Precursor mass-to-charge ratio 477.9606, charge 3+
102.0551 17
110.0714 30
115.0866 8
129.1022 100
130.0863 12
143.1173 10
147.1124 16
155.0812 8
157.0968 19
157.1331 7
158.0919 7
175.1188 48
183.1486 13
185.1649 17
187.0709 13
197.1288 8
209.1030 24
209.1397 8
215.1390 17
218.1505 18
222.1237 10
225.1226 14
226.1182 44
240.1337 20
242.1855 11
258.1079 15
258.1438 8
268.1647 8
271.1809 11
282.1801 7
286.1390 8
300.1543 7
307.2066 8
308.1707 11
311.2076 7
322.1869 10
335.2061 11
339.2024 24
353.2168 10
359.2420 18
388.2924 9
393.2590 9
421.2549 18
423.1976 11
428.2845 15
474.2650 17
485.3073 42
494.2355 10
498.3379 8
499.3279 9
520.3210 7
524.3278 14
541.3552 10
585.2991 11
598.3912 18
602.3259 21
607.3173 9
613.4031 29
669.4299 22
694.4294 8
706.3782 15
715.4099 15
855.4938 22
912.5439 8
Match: VLAHVADIPQLKK
Confidence: 99%
Chemical formula: C66H114N18O17; Theoretical neutral mass: 1430.8609 Da; Precursor mass error: -0.7 ppm; Intensity explained: 29%; Residues the ladder does not order: V1-H4, A6-D7, P9-Q10, L11-K12
Fragment annotation: 110.0714 = imm(H) | 129.1022 = y1-H2O | 130.0863 = y1-NH3 | 147.1124 = y1 | 185.1649 = a2 | 307.2066 = y5++ | 388.2924 = y3 | 393.2590 = a4 | 421.2549 = b4 | 498.3379 = y4-H2O | 499.3279 = y4-NH3 | 520.3210 = b5 | 613.4031 = y5 | 706.3782 = b7 | 912.5439 = y8

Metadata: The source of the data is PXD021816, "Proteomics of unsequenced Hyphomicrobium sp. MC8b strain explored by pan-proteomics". Species: Hyphomicrobium sp. MC8b. Conditions of this sample: strain: MC8b; material: cells; medium: mineral minimal medium; time: exponential phase; genome: PRJEB40967. The sample was digested using trypsin. The measurements were made on Q Exactive HF.